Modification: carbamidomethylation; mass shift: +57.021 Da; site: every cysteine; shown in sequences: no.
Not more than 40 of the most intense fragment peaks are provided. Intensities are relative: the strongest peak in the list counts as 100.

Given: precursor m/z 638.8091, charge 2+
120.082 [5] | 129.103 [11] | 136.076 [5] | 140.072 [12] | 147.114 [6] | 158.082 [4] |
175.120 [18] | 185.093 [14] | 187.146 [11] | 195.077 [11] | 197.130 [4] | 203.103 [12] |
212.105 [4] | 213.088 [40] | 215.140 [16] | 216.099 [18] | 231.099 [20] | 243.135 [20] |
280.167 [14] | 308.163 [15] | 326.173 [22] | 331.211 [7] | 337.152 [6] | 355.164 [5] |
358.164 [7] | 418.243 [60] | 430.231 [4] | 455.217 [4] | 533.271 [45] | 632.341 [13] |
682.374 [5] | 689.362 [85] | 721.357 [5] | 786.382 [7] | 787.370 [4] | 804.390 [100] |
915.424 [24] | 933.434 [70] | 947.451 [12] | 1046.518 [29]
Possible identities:
#1 ETLEDGVDSGVR, 99%
Molecular formula: C51H85N15O23 | Theoretical neutral mass: 1275.5943 Da | Mass error: +7.3 ppm | Bonds covered: 9 of 11 | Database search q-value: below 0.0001 | Protein's organism: Arabidopsis thaliana | Neutral mass: 1275.604 Da
Explained peaks:
120.082 [5] [none] | 129.103 [11] [none] | 136.076 [5] [none] | 140.072 [12] [none] | 147.114 [6] [none] | 158.082 [4] [none] |
175.120 [18] [y1] | 185.093 [14] [none] | 187.146 [11] [int. TL-CO] | 195.077 [11] [none] | 197.130 [4] [int. TL-H2O] | 203.103 [12] [a2] |
212.105 [4] [none] | 213.088 [40] [b2-H2O] | 215.140 [16] [int. TL] | 216.099 [18] [none] | 231.099 [20] [b2] | 243.135 [20] [int. LE] |
280.167 [14] [none] | 308.163 [15] [y6-NH3(2+)] | 326.173 [22] [b3-H2O] | 331.211 [7] [y3] | 337.152 [6] [none] | 355.164 [5] [none] |
358.164 [7] [int. LED] | 418.243 [60] [y4] | 430.231 [4] [none] | 455.217 [4] [b4-H2O] | 533.271 [45] [y5] | 632.341 [13] [y6] |
682.374 [5] [none] | 689.362 [85] [y7] | 721.357 [5] [none] | 786.382 [7] [y8-H2O] | 787.370 [4] [y8-NH3] | 804.390 [100] [y8] |
915.424 [24] [y9-H2O] | 933.434 [70] [y9] | 947.451 [12] [none] | 1046.518 [29] [y10]

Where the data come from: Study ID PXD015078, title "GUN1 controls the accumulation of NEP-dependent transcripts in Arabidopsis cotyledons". Material from Arabidopsis thaliana was analysed. Sample details: strain: Col-0; genotype: wild type; material: seedlings (cotyledons); treatment: lincomycin; time: 6 days after sowing; extract: soluble protein fraction. Digestion of the proteins employed trypsin. Instrument | Q Exactive.